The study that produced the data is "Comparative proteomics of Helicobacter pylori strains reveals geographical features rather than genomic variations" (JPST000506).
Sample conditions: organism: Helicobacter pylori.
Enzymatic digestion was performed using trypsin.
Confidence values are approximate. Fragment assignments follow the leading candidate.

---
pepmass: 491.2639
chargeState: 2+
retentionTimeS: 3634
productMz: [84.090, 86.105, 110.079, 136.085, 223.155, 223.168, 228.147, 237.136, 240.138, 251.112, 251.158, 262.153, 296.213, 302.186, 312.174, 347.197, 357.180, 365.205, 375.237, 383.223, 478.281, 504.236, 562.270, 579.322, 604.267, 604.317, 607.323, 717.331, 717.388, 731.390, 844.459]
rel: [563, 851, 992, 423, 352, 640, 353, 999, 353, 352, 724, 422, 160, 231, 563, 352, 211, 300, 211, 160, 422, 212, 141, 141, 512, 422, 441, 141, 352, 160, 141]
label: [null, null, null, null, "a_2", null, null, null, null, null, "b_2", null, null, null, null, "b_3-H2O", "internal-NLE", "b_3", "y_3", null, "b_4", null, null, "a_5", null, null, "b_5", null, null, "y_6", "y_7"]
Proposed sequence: HLNLEIDK
Reliability: probable, 90%
Mods: none | Elemental formula: C43H72N12O14 | Calculated mass: 980.5291 Da | Precursor mass error: -16.1 ppm | From protein: Probable GTP-binding protein EngB (engB, A0ABD7CES0) | Protein positions: 126-133 | Species: Helicobacter pylori | Measured neutral mass: 980.513 Da | Residues whose order the peaks leave open: I6-K8